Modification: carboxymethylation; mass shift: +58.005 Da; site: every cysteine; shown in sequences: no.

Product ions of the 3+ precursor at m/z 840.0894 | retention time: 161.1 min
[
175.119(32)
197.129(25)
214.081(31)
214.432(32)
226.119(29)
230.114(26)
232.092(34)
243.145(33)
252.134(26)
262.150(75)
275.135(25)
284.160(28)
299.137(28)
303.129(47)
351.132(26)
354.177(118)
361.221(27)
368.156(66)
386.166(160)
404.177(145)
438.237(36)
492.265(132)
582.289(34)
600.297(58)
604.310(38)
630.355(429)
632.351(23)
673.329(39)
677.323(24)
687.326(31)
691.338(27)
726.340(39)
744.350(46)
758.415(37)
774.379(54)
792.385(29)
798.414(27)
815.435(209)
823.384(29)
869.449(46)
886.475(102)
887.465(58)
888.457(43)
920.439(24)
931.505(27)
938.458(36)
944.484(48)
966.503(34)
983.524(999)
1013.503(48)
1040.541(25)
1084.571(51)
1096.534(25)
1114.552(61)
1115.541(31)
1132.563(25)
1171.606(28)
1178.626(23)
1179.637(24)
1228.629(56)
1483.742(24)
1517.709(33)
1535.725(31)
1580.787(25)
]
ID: SSGATPVSGPPPPSAGSTPAGQPTAVSR
Confidence: almost certain, 99%
Calculated mass: 2517.2459 Da; Precursor mass error: +0.2 ppm; Explained intensity: 82%; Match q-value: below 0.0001; Source protein: SRC kinase signaling inhibitor 1 (SRCIN1, F7FFT2); Organism: Callithrix jacchus; Precursor neutral mass: 2517.246 Da; Residues the ladder does not order: S1-G3, P6-V7, S14-A15, P23-A25
Peak labels: 175.119 = y1; 197.129 = PV internal; 214.081 = b3-H2O; 226.119 = QP internal; 230.114 = GAT internal; 232.092 = b3; 252.134 = GPP internal; 262.150 = y2; 275.135 = a4; 284.160 = PVS internal; 303.129 = b4; 354.177 = PAGQ internal; 361.221 = y3; 386.166 = b5-H2O; 404.177 = b5; 438.237 = PVSGP internal; 492.265 = y10++; 582.289 = b7-H2O; 600.297 = b7; 630.355 = y6; 687.326 = b8; 726.340 = b9-H2O; 744.350 = b9; 758.415 = y7; 798.414 = y8-NH3; 815.435 = y8; 823.384 = b10-H2O; 869.449 = y9-NH3; 886.475 = y9; 920.439 = b11-H2O; 938.458 = b11; 966.503 = y10-NH3; 983.524 = y10; 1084.571 = y11; 1114.552 = b13-H2O; 1132.563 = b13; 1171.606 = y12; 1228.629 = y13; 1483.742 = y16; 1517.709 = b18-H2O; 1535.725 = b18; 1580.787 = y17

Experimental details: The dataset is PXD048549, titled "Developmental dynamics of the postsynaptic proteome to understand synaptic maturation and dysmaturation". Species listed for the study: Callithrix jacchus and Mus musculus. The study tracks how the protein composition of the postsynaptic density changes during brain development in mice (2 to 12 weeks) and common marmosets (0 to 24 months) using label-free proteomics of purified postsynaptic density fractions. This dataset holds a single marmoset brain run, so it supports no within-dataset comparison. The sample: health: normal; time: adult; extract: postsynaptic density fraction. Proteins were proteolysed with trypsin. Mass spectrometer Q Exactive HF-X, fragmentation HCD.